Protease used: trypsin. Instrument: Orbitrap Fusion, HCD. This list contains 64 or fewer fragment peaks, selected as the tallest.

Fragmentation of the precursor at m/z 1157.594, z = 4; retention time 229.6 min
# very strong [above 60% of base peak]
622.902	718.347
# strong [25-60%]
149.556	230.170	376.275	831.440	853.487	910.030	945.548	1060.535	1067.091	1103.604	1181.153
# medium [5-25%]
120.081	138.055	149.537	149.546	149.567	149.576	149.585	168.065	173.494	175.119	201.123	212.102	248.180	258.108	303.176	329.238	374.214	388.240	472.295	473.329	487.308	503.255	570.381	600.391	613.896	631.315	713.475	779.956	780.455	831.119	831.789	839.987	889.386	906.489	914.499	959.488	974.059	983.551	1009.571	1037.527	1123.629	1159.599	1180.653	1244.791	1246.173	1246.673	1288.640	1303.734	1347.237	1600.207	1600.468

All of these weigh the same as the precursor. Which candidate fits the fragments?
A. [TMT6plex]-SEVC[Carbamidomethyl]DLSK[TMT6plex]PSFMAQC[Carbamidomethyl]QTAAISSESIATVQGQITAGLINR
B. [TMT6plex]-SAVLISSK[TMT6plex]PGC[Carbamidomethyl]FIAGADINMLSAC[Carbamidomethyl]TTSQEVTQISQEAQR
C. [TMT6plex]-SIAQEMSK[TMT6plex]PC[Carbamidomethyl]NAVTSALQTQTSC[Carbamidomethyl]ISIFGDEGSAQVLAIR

Candidate B.

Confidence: 99%
Explained peaks: 120.081 is immonium F | 175.119 is y1+ | 201.123 is IS internal | 230.170 is intact tag | 258.108 is QE internal | 303.176 is y2+ | 374.214 is y3+ | 388.240 is b2+ | 487.308 is b3+ | 503.255 is y4+ | 600.391 is b4+ | 613.896 is b8-H2O++ | 622.902 is b8++ | 631.315 is y5+ | 713.475 is b5+ | 718.347 is y6+ | 779.956 is b11++ | 780.455 is b11++ 13C | 853.487 is b12++ | 910.030 is b13++ | 945.548 is b14++ | 959.488 is y8+ | 974.059 is b15++ | 1009.571 is b16++ | 1060.535 is y9+ | 1067.091 is b17++ | 1123.629 is b18++ | 1159.599 is y10+ | 1180.653 is b19++ | 1181.153 is b19++ 13C | 1244.791 is b8+ | 1246.173 is b20++ | 1246.673 is b20++ 13C | 1288.640 is y11+